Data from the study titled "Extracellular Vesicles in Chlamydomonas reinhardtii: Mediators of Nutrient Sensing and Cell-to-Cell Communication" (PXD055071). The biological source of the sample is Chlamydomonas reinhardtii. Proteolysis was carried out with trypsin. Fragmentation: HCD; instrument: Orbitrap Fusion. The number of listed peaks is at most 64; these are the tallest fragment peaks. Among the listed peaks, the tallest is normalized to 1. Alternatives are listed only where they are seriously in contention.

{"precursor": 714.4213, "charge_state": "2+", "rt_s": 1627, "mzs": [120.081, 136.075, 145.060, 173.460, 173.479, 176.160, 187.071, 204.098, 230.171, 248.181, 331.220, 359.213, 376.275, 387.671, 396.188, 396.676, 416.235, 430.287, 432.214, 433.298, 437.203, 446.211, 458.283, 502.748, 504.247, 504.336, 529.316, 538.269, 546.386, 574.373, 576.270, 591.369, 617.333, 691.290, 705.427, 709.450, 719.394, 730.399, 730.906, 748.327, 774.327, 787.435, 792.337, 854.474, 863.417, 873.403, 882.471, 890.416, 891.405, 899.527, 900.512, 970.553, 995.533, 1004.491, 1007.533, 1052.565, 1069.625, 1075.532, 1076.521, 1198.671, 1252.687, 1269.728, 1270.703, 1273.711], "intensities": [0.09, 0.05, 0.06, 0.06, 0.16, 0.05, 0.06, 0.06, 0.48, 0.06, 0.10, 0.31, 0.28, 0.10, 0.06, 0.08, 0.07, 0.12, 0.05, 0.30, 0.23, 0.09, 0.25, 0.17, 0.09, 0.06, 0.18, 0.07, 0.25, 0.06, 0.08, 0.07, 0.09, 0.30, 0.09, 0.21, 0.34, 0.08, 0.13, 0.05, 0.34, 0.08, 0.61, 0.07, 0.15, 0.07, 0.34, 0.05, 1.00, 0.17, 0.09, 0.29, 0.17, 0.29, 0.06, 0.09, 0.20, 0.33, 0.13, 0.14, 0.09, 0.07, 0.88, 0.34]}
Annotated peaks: 376.275 y1 +K(+229.16), 433.298 y2 +G, 546.386 y3 +L, 709.450 y4 +Y, 899.527 y5 +W(+3.99), 970.553 y6 +A, 1069.625 y7 +V, 359.213 b1 +(+229.16)-E, 458.283 b2 +V, 529.316 b3 +A, 719.394 b4 +W(+3.99), 882.471 b5 +Y, 995.533 b6 +L, 1052.565 b7 +G, 331.220 a1, 430.287 a2, 705.427 p-H2O(2+), 538.269 AW(+3.99)YL internal, 136.075 imm. Y, 230.171 whole tag
Candidate sequences: {"(+229.16)-EVAW(+3.99)YLGK(+229.16)": "fairly high, 90%"}
Modifications: a TMT 6/10/11-plex tag on the N-terminus, oxidation to kynurenine on W4 and a TMT 6/10/11-plex tag on K8
Mass error: +3.8 ppm
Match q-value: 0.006
Residues the ladder does not order: none